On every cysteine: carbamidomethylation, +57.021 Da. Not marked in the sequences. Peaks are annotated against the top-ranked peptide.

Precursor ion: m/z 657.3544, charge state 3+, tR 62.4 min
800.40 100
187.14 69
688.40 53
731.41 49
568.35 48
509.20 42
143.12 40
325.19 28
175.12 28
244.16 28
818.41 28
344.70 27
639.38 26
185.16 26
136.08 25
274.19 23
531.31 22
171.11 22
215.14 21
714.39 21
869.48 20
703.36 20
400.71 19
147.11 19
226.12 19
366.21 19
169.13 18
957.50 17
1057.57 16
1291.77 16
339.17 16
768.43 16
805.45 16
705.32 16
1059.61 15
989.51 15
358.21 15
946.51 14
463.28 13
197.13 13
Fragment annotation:
147.11  y1
244.16  y2
358.21  y3
568.35  y5
639.38  y6
768.43  y7
869.48  y8
1291.77  y12
171.11  b2
143.12  a2
325.19  internal PLN
509.20  internal PEEH[+15.9949]
705.32  internal PEEH[+15.9949]PV
Candidate: VAPEEH[+15.9949]PVLLTEAPLNPK (40%) / VAP[+15.9949]EEHPVLLTEAPLNPK (25%) / anything else (35%)
Too few site-determining ions to place the modification firmly.

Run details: The specimen is from Dreissena polymorpha. The peptides come from proteins digested with trypsin. Instrument: Q Exactive.